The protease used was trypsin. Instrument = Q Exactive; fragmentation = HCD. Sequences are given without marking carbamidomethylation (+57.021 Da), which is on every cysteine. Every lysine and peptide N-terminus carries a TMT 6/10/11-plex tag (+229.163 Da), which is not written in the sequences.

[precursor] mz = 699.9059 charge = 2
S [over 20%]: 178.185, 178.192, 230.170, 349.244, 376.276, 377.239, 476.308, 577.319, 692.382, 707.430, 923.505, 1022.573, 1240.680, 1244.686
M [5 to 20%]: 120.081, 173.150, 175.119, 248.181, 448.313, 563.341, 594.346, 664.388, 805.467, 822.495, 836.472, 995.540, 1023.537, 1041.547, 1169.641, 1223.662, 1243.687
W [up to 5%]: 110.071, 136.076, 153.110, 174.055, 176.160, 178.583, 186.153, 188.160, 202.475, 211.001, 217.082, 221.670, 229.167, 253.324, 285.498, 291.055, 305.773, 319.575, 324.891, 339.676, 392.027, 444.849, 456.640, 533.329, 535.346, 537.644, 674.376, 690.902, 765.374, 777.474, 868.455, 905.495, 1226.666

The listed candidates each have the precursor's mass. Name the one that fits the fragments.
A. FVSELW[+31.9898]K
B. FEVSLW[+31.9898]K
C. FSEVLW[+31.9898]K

Option A, FVSELW[+31.9898]K. b and y ions that find a matching peak: 12 for A, 8 for B and 8 for C.

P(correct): 90%
Peak labels:
230.170  tag ion
377.239  b1
692.382  b4
923.505  y5
476.308  b2
577.319  y2-NH3
349.244  a1
376.276  y1
1022.573  y6
707.430  y3
594.346  y2
563.341  b3
805.467  b5
664.388  a4
1023.537  b6
836.472  y4
448.313  a2
120.081  Imm-F
995.540  a6
674.376  b4-H2O
535.346  a3
690.902  parent-H2O^2
905.495  y5-H2O
777.474  a5
217.082  int SE